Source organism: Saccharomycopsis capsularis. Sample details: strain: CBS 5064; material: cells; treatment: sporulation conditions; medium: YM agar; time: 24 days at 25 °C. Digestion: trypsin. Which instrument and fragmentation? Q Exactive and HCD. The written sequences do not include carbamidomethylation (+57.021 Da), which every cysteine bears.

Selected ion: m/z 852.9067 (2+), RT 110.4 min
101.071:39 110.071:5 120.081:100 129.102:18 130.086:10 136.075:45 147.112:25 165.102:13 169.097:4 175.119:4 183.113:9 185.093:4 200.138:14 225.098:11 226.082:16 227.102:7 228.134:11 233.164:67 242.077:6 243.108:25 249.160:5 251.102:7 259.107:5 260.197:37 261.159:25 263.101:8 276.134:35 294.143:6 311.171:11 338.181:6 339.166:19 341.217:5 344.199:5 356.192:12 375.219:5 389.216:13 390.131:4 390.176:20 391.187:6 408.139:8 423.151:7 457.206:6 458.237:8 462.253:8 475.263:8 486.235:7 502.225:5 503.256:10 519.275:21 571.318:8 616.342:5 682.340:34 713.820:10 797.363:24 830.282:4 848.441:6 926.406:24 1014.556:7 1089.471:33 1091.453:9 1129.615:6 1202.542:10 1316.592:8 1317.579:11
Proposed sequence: IFQNLYEN[Deamidated]YGSDLK, very high, 99%
Modifications: deamidation on N8; Theoretical neutral mass: 1703.8043 Da; Intensity explained: 76%; Neutral mass: 1703.799 Da; Order not fixed by the main ion series: I1-F2
Fragment matches: [(101.071, "Imm-Q"), (120.081, "Imm-F"), (129.102, "y(1)-18"), (130.086, "y(1)-17"), (136.075, "Imm-Y"), (147.112, "y(1)"), (200.138, "int(NL-28)"), (228.134, "int(NL)"), (233.164, "a(2)"), (243.108, "int(QN)"), (260.197, "y(2)"), (261.159, "b(2)"), (276.134, "int(FQ)"), (356.192, "int(QNL)"), (375.219, "y(3)"), (389.216, "b(3)"), (390.131, "int(YEN[Deamidated]-18)"), (390.176, "y(7)-18^2"), (408.139, "int(YEN[Deamidated])"), (423.151, "int(N[Deamidated]YGS)"), (462.253, "y(4)"), (475.263, "a(4)"), (486.235, "b(4)-17"), (503.256, "b(4)"), (519.275, "y(5)"), (616.342, "b(5)"), (682.340, "y(6)"), (713.820, "y(12)-18^2"), (797.363, "y(7)"), (926.406, "y(8)"), (1089.471, "y(9)"), (1202.542, "y(10)"), (1316.592, "y(11)")]